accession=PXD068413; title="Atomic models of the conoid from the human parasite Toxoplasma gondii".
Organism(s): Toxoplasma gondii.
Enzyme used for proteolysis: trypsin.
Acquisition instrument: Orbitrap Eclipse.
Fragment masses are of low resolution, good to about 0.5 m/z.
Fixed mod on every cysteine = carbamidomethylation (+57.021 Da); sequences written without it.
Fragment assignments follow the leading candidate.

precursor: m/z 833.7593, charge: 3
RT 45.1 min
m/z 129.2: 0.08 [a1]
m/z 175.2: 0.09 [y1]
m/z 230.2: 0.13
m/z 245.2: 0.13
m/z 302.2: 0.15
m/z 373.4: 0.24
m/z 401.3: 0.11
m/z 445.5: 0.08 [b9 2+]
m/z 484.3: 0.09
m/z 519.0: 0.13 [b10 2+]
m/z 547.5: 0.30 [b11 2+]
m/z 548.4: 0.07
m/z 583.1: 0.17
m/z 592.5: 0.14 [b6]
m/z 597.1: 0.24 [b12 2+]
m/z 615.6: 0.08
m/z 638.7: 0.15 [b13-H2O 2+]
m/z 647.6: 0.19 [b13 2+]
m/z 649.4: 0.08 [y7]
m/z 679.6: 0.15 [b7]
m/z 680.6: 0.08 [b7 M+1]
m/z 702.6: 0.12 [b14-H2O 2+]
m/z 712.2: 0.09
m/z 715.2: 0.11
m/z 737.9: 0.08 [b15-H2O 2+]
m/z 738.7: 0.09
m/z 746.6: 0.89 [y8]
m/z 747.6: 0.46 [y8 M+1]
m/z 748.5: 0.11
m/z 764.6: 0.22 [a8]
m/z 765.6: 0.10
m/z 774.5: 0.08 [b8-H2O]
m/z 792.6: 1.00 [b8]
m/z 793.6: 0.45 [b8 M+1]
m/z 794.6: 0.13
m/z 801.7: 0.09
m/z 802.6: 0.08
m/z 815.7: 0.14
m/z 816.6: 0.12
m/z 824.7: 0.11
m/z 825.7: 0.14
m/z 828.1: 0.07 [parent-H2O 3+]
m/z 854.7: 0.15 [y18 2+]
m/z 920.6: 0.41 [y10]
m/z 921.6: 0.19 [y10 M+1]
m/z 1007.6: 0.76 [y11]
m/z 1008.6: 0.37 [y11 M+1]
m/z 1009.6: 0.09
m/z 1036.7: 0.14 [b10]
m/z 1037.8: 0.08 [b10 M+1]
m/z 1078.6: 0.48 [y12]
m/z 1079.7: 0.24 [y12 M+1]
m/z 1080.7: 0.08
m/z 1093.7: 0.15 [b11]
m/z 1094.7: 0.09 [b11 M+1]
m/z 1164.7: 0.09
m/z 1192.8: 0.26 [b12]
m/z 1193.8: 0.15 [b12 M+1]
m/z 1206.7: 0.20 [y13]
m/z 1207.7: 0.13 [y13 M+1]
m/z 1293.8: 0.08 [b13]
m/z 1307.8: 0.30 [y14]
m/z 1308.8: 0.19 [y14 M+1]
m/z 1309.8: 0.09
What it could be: {"RPPAAVSLPM(ox)GVTQASSSPSSASAAR": "99%"}
Mods: oxidation on M10
Calculated monoisotopic mass: 2498.2547 Da
Intensity explained: 77%
Bond coverage: 14 of 25
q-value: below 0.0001
Protein match: Transmembrane protein (TGME49_294980, A0A125YGY3)
Position in protein: 174-199
Species: Toxoplasma gondii
Neutral mass: 2498.256 Da